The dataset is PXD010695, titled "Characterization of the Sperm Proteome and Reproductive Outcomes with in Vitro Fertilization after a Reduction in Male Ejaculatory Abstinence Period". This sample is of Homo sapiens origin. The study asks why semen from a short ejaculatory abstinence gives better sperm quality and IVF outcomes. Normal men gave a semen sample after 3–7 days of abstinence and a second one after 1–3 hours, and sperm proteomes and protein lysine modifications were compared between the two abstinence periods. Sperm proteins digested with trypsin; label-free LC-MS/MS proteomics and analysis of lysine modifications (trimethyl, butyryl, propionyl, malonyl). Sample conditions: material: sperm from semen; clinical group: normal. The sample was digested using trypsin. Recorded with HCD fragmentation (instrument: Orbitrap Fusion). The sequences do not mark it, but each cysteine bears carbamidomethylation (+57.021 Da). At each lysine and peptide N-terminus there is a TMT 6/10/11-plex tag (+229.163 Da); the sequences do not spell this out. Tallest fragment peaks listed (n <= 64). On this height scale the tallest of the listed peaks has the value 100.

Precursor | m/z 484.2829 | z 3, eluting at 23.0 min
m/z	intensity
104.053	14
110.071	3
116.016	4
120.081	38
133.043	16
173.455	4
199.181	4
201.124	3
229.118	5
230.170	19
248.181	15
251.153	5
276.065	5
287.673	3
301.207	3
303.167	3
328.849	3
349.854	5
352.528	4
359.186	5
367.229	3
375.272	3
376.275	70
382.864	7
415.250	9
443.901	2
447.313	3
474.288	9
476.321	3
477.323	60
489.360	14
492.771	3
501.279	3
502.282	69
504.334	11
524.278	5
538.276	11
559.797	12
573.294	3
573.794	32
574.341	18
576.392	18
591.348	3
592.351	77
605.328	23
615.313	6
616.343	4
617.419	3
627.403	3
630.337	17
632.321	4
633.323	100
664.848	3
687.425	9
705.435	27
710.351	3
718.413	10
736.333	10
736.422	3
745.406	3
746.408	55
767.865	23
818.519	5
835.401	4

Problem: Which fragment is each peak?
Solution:
y1 +K	376.28
y2 +T	477.32
y3 +D	592.35
y4 +L	705.44
y5 +L	818.52
b1 +A	301.21
b2 +N	415.25
b3 +S	502.28
b4 +M	633.32
b5 +L	746.41
y3-18	574.34
y3-18^2	287.67
y4-18	687.43
b4-18	615.31
a3	474.29
a4	605.33
a5	718.41
int LD-28	201.12
int LD	229.12
immonium M	104.05
whole tag	230.17

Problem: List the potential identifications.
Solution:
1) ANSMLLDTK (confidence 0.99)

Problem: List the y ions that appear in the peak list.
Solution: y1, y2, y3, y4 and y5.